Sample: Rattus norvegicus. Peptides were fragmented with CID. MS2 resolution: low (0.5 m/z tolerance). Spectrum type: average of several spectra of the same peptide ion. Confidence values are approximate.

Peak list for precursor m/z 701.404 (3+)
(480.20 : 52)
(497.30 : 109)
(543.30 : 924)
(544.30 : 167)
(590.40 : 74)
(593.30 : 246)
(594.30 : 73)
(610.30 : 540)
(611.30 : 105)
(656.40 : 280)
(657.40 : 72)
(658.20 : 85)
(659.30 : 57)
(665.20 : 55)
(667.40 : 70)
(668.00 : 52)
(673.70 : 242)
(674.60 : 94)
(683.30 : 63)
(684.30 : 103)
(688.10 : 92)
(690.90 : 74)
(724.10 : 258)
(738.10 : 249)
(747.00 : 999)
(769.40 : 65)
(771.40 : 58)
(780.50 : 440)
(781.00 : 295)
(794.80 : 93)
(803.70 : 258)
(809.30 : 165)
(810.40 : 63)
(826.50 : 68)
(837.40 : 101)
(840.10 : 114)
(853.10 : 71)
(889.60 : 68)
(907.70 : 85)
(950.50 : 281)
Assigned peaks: y5 543.30; y6 +I 656.40; y7 +L 769.40; y8 +G 826.50; y16^2+ 747.00; y17^2+ +L 803.70; y18^2+ +V 853.10; b5 497.30; b6 +L 610.30; b15^2+ 667.40; b16^2+ +L 724.10; b17^2+ +I 780.50; y16-18^2+ 738.10; b5-17 480.20; b6-17 593.30; y5 isotope 544.30; b6-17 isotope 594.30; b6 isotope 611.30; y6 isotope 657.40
Ranked matches:
#1 IGNLVLPPGASLGSGLIPEAAR (probable, 90%)
PTMs: none; Share of listed intensity explained: 69%; Bonds covered: 7 of 21; Residues whose order the peaks leave open: I1-L4, P7-S14, P18-R22